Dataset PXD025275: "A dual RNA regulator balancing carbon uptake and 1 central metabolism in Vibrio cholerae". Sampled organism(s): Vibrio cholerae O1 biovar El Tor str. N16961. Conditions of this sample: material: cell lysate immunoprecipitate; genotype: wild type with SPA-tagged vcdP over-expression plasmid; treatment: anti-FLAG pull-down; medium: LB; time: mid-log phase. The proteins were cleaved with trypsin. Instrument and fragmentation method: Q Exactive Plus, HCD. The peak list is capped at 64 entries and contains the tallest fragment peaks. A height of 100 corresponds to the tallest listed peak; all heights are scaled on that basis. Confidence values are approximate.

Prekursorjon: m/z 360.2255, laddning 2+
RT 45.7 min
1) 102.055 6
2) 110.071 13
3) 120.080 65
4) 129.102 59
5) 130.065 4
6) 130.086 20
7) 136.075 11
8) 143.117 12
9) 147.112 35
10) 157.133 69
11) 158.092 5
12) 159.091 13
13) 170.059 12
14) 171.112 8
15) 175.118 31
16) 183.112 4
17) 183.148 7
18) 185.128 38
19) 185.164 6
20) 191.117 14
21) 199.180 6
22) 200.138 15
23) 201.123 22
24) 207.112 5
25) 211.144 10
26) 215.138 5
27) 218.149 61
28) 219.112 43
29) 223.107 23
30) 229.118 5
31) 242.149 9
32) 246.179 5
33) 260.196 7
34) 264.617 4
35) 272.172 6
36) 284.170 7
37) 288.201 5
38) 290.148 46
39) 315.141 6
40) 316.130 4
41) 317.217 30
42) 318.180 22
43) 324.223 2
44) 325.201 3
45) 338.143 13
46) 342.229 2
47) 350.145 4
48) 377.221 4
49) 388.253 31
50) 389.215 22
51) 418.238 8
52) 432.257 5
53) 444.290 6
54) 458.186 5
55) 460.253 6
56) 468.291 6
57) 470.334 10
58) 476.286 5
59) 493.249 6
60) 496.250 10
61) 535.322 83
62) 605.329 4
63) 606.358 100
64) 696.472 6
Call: IAFAVAK
Chance of being right: 99%
Other contenders: none in contention
PTMs: none
Formula: C35H58N8O8
Calculated monoisotopic mass: 718.4378 Da
Precursor mass error: -1.8 ppm
Intensity explained: 72%
Bond coverage: 6 of 6
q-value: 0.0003
Protein's organism: Vibrio cholerae
Measured neutral mass: 718.436 Da
Order taken from the database: none
Peak labels: {"147.112": "y1", "218.149": "y2", "317.217": "y3", "388.253": "y4", "535.322": "y5", "606.358": "y6", "185.128": "b2", "129.102": "y1-H2O", "130.086": "y1-NH3", "200.138": "y2-H2O", "201.123": "y2-NH3", "157.133": "a2", "143.117": "int AV-CO", "171.112": "int AV", "191.117": "int AF-CO", "219.112": "int AF", "242.149": "int AVA", "290.148": "int AFA", "318.180": "int FAV", "389.215": "int AFAV", "120.080": "immonium F"}